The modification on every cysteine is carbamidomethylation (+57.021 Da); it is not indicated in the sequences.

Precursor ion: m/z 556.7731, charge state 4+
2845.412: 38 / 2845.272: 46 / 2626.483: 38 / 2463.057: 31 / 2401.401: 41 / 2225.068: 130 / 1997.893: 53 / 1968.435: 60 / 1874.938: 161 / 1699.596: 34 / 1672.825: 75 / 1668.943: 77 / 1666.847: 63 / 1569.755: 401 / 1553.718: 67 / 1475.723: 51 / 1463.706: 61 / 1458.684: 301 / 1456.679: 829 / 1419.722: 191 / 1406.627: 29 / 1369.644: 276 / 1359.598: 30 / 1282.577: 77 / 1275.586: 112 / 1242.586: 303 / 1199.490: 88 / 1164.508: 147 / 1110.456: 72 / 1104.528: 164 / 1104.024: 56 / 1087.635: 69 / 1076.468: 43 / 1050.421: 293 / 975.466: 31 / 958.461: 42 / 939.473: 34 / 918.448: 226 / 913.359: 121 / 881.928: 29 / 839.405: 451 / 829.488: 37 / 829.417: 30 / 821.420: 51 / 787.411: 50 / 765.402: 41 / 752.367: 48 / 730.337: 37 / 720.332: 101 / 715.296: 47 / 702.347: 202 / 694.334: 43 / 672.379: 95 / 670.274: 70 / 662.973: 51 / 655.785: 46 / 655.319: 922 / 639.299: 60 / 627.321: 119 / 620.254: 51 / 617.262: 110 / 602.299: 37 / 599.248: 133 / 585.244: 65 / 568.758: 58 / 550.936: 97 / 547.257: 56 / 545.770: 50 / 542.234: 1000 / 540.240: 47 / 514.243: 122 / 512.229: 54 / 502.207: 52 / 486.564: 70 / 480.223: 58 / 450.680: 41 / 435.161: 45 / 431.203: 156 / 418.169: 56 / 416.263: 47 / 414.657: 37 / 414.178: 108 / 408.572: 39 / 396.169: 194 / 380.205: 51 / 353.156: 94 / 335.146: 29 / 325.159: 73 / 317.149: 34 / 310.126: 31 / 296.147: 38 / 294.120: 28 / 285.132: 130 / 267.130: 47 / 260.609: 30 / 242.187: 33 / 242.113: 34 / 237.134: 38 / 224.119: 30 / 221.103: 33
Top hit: HFEQLLSGAHWMDQHFLK (99%)
Mods: none; Monoisotopic mass: 2223.0684 Da; Intensity explained: 44%; Cleavages seen: 10 of 17; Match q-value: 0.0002; Observed mass: 2223.063 Da; Cleavage: one end was not made by the enzyme; Order taken from the database: H1-F2, G8-H10, Q14-K18
Explained peaks: y2-H2O 242.187 | b2 285.132 | int. SGAH 353.156 | b3-H2O 396.169 | b3 414.178 | a4 514.243 | b4 542.234 | a5 627.321 | b5 655.319 | y5 672.379 | y12-NH3²⁺ 720.332 | y6 787.411 | y7 918.448 | y8 1104.528 | y11 1369.644 | y12 1456.679 | y13 1569.755

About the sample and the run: Taxon: Mus musculus. Recorded for this sample: treatment: proximity-dependent biotinylation of Lima1 interactors; extract: anti-biotin antibody enrichment of biotinylated peptides. Proteins were cut into peptides with trypsin. Acquisition was done on timsTOF Pro. Fragments with a clear isotope pattern were recalculated as singly charged ions.